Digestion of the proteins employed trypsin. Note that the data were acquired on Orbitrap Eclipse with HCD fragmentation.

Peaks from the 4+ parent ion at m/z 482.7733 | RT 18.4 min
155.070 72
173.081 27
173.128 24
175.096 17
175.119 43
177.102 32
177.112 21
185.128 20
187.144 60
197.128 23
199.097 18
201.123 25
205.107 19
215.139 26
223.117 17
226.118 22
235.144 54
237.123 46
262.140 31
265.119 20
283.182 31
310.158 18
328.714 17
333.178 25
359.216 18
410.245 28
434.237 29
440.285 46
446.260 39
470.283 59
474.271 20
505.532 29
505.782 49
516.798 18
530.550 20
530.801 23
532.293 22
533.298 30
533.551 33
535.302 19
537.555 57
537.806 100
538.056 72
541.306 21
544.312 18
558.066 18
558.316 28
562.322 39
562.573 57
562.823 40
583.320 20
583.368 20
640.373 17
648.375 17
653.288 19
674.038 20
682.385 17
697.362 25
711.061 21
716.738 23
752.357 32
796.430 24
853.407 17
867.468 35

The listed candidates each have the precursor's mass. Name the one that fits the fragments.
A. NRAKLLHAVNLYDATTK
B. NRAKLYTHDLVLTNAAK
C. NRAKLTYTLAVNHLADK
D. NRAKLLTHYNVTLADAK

Answer: C
Match counts for b and y ions: 2 for A, 3 for B, 11 for C and 4 for D.

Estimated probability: 0.99
Assigned peaks: 262.140 y2; 333.178 y3; 446.260 y4; 583.320 y5; 697.362 y6; 796.430 y7; 867.468 y8; 434.237 y8 2+; 541.306 y10 2+; 470.283 b4; 583.368 b5; 532.293 y10-H2O 2+; 283.182 b5-H2O 2+; 558.316 b10-NH3 2+